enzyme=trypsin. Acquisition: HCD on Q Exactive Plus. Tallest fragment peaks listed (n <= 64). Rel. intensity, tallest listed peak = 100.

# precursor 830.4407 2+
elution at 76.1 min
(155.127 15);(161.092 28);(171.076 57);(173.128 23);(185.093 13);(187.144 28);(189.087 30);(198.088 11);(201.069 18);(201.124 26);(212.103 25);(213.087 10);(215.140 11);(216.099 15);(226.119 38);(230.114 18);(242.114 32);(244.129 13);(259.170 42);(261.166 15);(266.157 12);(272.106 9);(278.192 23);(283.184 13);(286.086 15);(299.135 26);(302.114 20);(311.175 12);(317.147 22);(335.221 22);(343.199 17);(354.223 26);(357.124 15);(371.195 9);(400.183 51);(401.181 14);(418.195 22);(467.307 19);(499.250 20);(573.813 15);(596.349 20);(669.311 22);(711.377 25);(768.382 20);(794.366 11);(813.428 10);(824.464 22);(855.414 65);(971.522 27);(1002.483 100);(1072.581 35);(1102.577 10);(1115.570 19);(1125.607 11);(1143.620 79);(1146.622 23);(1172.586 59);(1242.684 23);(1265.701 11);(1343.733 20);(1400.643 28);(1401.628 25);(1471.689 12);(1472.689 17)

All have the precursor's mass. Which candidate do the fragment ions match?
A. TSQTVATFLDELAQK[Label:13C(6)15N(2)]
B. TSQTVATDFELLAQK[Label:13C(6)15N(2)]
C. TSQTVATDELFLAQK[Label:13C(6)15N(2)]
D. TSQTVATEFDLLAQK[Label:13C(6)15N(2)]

Selected: A, TSQTVATFLDELAQK[Label:13C(6)15N(2)]. Matched b and y ions stand at 15 for A, 12 for B, 12 for C and 12 for D.

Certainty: 0.99
Matched peaks:
155.13,y1 +K[Label:13C(6)15N(2)]
283.18,y2 +Q
354.22,y3 +A
467.31,y4 +L
596.35,y5 +E
711.38,y6 +D
824.46,y7 +L
971.52,y8 +F
1072.58,y9 +T
1143.62,y10 +A
1242.68,y11 +V
1343.73,y12 +T
189.09,b2 +TS
317.15,b3 +Q
418.20,b4 +T
266.16,y2-NH3
1125.61,y10-H2O
171.08,b2-H2O
299.14,b3-H2O
400.18,b4-H2O
499.25,b5-H2O
161.09,a2